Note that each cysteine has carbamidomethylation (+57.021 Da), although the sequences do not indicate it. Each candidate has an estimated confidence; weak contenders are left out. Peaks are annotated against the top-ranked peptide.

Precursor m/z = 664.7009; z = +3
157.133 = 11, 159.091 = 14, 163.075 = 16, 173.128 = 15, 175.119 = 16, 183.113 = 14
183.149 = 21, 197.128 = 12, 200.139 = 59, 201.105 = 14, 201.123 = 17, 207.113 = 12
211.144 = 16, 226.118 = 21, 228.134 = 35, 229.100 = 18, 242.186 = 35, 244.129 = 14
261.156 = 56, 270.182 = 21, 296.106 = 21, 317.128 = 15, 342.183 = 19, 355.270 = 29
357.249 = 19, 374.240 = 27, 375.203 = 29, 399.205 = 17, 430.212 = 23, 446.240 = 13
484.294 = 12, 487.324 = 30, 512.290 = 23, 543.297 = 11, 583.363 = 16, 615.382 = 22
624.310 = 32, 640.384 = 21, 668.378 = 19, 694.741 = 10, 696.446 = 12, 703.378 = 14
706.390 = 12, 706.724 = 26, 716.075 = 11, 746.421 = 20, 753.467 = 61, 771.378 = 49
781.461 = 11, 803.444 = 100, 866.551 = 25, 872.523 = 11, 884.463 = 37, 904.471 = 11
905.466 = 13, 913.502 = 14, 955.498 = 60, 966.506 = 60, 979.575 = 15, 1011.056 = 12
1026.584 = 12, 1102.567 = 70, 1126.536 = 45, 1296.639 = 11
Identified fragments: 261.156 -> y2 +NK | 374.240 -> y3 +I | 487.324 -> y4 +L | 615.382 -> y5 +Q | 746.421 -> y6 +M | 803.444 -> y7 +G | 966.506 -> y8 +Y | 1126.536 -> y9 +C | 1296.639 -> y11 +GI | 242.186 -> b2 +LK | 355.270 -> b3 +I | 583.363 -> b5 +PM | 696.446 -> b6 +L | 753.467 -> b7 +G | 866.551 -> b8 +I | 1026.584 -> b9 +C | 244.129 -> y2-NH3 | 317.128 -> GMQ internal | 342.183 -> IPM internal | 399.205 -> PMLG internal | 430.212 -> GMQL internal | 512.290 -> PMLGI internal
Potential peptides:
#1 LKIPMLGICYGMQLINK - 99%
Modified residues: only the fixed ones; Monoisotopic mass: 1991.0770 Da; Matched intensity: 43%; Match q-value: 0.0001; Observed mass: 1991.081 Da

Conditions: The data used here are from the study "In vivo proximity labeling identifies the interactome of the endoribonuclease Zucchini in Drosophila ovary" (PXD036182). The analysed material came from Drosophila melanogaster. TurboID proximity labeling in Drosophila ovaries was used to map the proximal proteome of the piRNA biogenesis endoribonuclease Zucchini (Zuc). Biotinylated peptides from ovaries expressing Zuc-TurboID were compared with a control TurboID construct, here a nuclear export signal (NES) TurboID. Sample details: material: ovary; genotype: transgenic Zucchini-TurboID; treatment: bait: Zucchini-TurboID; extract: streptavidin-enriched biotinylated peptides. Digest: trypsin. Acquisition: HCD on Orbitrap Eclipse.